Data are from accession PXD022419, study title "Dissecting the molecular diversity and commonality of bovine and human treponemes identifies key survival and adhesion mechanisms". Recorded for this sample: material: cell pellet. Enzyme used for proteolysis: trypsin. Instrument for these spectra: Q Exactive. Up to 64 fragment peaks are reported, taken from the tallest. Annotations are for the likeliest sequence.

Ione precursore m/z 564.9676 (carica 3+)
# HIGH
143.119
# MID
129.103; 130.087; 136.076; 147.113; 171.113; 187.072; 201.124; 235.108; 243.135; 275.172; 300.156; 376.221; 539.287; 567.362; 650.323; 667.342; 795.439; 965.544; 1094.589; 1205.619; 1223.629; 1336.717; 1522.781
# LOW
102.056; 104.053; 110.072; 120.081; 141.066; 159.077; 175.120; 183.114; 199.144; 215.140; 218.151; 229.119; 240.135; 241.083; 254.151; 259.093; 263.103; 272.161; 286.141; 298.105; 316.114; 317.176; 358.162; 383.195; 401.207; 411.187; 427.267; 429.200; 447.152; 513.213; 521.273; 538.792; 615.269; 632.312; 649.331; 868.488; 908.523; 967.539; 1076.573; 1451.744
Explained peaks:
147.113	y1
218.151	y2
275.172	y3
376.221	y4
539.287	y5
667.342	y6
795.439	y7
908.523	y8
965.544	y9
1094.589	y10
1223.629	y11
1336.717	y12
1451.744	y13
1522.781	y14
171.113	b2
129.103	y1-H2O
130.087	y1-NH3
201.124	y2-NH3
521.273	y5-H2O
649.331	y6-H2O
650.323	y6-NH3
1076.573	y10-H2O
538.792	y10-H2O++
1205.619	y11-H2O
143.119	a2
141.066	int(TG-H2O)
159.077	int(TG)
187.072	int(AD)
215.140	int(LE-CO)
229.119	int(DL)
241.083	int(EE-H2O)
243.135	int(LE)
259.093	int(EE)
286.141	int(VAD)
298.105	int(EEG-H2O)
300.156	int(ADL)
316.114	int(EEG)
358.162	int(DLE)
427.267	int(GIKQ)
429.200	int(ADLE)
102.056	Imm-E
136.076	Imm-Y
Best match: AVADLEEGIKQYTGAK (99%)
Modified residues: none
Elemental formula: C74H121N19O26
Calculated mass: 1691.8730 Da
Mass error: +4.7 ppm
Cleavages seen: 14 of 15
From protein: Pleiotropic regulatory protein (HMPREF9195_00283, A0AA87NSC9)
Location: 37-52
Neutral mass: 1691.881 Da